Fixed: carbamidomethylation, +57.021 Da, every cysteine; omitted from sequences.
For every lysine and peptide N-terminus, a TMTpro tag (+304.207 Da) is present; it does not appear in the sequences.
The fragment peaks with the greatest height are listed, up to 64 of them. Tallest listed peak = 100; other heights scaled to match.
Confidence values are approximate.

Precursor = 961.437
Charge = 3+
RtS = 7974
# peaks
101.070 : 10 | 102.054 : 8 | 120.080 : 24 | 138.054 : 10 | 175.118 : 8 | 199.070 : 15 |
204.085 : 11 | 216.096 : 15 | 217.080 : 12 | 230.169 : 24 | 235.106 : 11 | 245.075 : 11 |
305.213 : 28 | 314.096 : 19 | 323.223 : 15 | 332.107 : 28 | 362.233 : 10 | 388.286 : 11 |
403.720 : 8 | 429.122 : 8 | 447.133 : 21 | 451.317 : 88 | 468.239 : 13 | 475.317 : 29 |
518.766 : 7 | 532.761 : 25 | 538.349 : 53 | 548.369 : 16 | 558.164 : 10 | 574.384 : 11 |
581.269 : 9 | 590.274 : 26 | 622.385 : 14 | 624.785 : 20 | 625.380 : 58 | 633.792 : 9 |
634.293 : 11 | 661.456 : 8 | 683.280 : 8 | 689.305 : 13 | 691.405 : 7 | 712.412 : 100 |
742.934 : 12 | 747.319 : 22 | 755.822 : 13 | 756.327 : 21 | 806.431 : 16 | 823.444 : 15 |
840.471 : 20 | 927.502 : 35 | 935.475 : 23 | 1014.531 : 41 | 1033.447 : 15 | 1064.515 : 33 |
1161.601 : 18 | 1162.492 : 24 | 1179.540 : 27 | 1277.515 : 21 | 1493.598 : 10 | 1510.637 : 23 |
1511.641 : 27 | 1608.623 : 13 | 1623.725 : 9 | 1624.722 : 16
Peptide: GLFS(ph)DEEDSEDLFSSQSSSK (prob. 99%)
Molecular formula: C107[13C]14H187N24[15N]4O50P
Calculated mass: 2881.3040 Da
Backbone bonds with an ion: 16 of 19
Observed mass: 2881.289 Da
Fragment matches: y4 (712.412), y1 (451.317), y3 (625.380), y2 (538.349), y7 (1014.531), y6 (927.502), b7-H3PO4 (1064.515), b2 (475.317), internal-EDS (332.107), cleaved tag (305.213), b8-H3PO4 (1179.540), b11-H3PO4 M+1 (1511.641), b7 (1162.492), imm F (120.080), b11-H3PO4 (1510.637), b6-H3PO4 (935.475), b8 (1277.515), internal-DSED (447.133), y5 (840.471), internal-EDS-H2O (314.096), y8 (1161.601), b5-H3PO4 (806.431), b12-H3PO4 M+1 (1624.722), y5-NH3 (823.444), b6 (1033.447), internal-SE-H2O (199.070), internal-SQ (216.096), b3 (622.385), b11 (1608.623), internal-SE (217.080), internal-DE (245.075), internal-FS (235.106), imm Q (101.070), b1 (362.233), b10 (1493.598), b12-H3PO4 (1623.725), imm E (102.054), b4-H3PO4 (691.405)

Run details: Conditions of this sample: fraction: 6. The digesting enzyme was trypsin. The technique used to fragment the peptides was HCD.